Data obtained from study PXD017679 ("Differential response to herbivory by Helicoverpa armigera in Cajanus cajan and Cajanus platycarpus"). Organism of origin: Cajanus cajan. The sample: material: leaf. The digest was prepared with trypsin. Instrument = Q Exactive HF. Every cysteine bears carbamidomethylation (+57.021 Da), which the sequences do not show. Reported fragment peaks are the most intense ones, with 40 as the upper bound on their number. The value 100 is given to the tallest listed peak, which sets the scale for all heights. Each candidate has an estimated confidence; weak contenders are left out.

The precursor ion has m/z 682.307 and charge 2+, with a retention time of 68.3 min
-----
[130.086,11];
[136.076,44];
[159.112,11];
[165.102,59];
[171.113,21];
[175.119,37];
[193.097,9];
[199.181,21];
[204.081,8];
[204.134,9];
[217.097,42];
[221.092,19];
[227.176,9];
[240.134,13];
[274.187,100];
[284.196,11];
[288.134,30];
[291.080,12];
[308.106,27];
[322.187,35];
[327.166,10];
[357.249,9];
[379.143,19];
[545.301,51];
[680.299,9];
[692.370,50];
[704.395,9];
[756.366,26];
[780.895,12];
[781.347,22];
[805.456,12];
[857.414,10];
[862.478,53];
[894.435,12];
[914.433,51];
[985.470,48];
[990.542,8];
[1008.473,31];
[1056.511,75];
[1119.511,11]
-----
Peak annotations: 175.12 y1, 274.19 y2, 756.37 y6, 857.41 y7, 914.43 y8, 985.47 y9, 1056.51 y10, 308.11 b2, 379.14 b3, 193.10 int(GY-CO), 221.09 int(GY), 136.08 imm(Y)
Candidate sequences:
1. FCAAGTGYFDVR | confident, 99%
Chemical formula: C61H86N16O18S
Monoisotopic mass: 1362.6027 Da
Intensity explained: 44%
Backbone bonds with an ion: 7 of 11
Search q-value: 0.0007
Organism: Cajanus cajan
Residues the ladder does not order: F1-C2, G7-D10